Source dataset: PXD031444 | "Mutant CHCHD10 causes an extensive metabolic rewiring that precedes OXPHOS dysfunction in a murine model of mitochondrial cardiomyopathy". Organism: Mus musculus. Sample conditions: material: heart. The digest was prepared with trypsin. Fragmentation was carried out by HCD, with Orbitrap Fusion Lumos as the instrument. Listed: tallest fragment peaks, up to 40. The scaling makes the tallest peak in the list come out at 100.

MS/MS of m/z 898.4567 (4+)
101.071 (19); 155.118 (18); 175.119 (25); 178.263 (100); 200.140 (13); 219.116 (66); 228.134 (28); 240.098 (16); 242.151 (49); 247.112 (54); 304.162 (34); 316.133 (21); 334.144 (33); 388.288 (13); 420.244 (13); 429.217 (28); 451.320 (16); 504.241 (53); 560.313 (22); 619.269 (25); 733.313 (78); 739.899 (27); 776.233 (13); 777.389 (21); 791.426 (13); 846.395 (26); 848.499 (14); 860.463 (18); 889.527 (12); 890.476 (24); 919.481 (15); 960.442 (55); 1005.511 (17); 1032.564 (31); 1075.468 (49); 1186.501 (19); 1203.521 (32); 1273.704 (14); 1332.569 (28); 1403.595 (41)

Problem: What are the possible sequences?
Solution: M[Oxidation]VSLLQEK[TMTpro]NDLQLQVQAEQDNLNDAEER
Confidence: high
Could also be: none

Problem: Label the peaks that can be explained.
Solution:
101.071: immonium Q
175.119: y1
200.140: internal-QV-CO
219.116: a2
228.134: internal-QV
242.151: internal-LQ
247.112: b2
304.162: y2
316.133: b3-H2O
334.144: b3
429.217: b4-H2O
504.241: y4
560.313: b5
619.269: y5
733.313: y6
739.899: b10²⁺
791.426: internal-EK[TMTpro]ND
846.395: y7
860.463: b12²⁺
960.442: y8
1075.468: y9
1186.501: y10-NH3
1203.521: y10
1332.569: y11
1403.595: y12

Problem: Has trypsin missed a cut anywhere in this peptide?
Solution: 1 (after K8).

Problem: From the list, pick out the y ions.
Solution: y1, y2, y4, y5, y6, y7, y8, y9, y10, y11 and y12.

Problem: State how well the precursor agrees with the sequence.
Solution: We calculate m/z 898.4536, so the error is +3.4 ppm.

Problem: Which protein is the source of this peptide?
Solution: Myosin-6 (Myh6, Q02566), residues 879 to 906.